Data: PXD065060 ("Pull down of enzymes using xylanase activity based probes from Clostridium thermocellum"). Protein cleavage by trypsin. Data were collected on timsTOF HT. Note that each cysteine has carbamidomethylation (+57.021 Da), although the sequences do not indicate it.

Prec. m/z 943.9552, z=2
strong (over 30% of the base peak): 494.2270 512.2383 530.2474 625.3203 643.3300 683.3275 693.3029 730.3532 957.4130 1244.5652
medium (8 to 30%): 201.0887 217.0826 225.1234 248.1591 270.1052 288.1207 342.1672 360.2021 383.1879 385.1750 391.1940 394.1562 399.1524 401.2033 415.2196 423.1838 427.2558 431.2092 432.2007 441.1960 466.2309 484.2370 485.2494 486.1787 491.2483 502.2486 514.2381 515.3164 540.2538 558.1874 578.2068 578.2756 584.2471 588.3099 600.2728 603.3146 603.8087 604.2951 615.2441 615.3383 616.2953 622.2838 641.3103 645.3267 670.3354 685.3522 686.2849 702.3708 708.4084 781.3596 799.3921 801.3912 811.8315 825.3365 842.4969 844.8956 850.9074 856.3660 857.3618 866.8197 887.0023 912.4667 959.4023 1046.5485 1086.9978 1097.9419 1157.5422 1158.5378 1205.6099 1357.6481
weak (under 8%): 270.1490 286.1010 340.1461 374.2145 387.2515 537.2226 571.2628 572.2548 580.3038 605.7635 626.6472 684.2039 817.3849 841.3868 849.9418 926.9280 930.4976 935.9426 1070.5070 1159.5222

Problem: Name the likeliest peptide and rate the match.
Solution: EIDTAISSITYDSNETK
Confidence: 0.90

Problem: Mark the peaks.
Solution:
217.08,internal DT
225.12,b2-H2O
248.16,y2
288.12,internal DTA
340.15,b3-H2O
401.20,internal IDTA
441.20,b4-H2O
491.25,y4
502.25,a5
512.24,b5-H2O
530.25,b5
578.28,y5
615.34,a6
625.32,b6-H2O
643.33,b6
670.34,y12-H2O²⁺
693.30,y6
702.37,a7
730.35,b7
799.39,b8-H2O
817.38,b8
856.37,y7
912.47,b9-H2O
957.41,y8
1070.51,y9
1157.54,y10
1158.54,y10 13C
1244.57,y11
1357.65,y12

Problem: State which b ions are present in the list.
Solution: b5, b6, b7 and b8.

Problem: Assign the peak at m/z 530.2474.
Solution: You are looking at b5 at m/z 530.2474, which corresponds to the first 5 residues (EIDTA), charge 1+.

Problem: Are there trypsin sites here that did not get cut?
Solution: No site was missed.

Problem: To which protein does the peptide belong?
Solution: Ig domain protein (Cthe_2348, A3DHX1), residues 653 to 669.